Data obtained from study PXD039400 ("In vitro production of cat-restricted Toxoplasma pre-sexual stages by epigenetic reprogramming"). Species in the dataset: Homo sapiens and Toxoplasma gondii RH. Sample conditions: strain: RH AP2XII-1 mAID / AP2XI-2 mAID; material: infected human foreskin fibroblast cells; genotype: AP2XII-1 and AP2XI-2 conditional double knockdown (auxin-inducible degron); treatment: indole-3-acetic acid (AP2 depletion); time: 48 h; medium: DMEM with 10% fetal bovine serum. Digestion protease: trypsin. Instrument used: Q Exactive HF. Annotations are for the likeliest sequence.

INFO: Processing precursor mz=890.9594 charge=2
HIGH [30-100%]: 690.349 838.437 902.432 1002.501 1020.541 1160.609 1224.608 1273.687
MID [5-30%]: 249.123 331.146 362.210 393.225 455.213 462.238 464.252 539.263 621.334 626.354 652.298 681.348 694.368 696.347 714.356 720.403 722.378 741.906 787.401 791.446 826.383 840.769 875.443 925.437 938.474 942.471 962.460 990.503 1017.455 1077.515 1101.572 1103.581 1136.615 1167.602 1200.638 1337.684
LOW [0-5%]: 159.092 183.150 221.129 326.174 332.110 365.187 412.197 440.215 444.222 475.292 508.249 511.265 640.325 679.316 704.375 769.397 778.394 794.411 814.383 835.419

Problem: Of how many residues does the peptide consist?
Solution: 16 amino acid residues.

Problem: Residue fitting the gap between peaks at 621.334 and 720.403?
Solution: The separation is 99.069, consistent with valine (V) at residue mass 99.068.

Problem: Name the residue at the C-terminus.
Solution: Arginine, symbol R.

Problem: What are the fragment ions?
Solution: 393.225 (y3), 444.222 (b4), 508.249 (y4), 621.334 (y5), 720.403 (y6), 791.446 (y7), 1020.541 (y9), 1103.581 (y10-CH4SO), 1160.609 (y11-CH4SO), 1167.602 (y10), 1224.608 (y11), 1273.687 (b12), 1337.684 (y12)

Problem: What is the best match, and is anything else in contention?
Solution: {"LGIC[+57.0215]LGM[+15.9949]QTAVIDFAR": 0.99}

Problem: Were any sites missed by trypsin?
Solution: Missed sites: 0.

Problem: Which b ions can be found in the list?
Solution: b4 and b12.